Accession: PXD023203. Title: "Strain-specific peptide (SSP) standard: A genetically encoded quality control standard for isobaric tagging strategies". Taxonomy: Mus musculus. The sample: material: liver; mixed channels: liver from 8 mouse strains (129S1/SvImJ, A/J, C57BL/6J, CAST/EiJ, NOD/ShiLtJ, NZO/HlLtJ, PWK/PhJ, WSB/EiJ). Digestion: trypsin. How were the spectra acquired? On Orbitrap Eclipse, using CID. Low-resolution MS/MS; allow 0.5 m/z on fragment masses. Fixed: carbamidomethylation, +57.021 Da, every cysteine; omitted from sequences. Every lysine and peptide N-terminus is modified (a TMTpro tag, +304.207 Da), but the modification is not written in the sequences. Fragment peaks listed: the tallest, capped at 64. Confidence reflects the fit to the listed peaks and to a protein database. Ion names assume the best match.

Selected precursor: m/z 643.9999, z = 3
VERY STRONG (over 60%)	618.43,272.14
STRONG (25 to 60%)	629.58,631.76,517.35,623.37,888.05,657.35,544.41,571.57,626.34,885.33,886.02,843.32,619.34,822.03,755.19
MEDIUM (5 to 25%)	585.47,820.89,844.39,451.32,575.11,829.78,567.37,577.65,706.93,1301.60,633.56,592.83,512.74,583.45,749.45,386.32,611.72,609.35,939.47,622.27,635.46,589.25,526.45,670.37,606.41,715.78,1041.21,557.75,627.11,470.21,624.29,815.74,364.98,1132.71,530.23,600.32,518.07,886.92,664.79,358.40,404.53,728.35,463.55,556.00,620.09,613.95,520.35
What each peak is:
m/z 272.14: y2
m/z 386.32: y3
m/z 728.35: y6
m/z 843.32: y7
m/z 517.35: b2
m/z 618.43: b3
m/z 544.41: b7^2
m/z 1301.60: b9
m/z 592.83: b8-18^2
m/z 820.89: b12-18^2
m/z 619.34: b3 13C
Candidate: VLTPEDQDVQDNPR, 99%
Cleavages seen: 7 of 13
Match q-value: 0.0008
Species: Mus musculus
Order taken from the database: V1-L2, P4-Q7, Q10-D11, P13-R14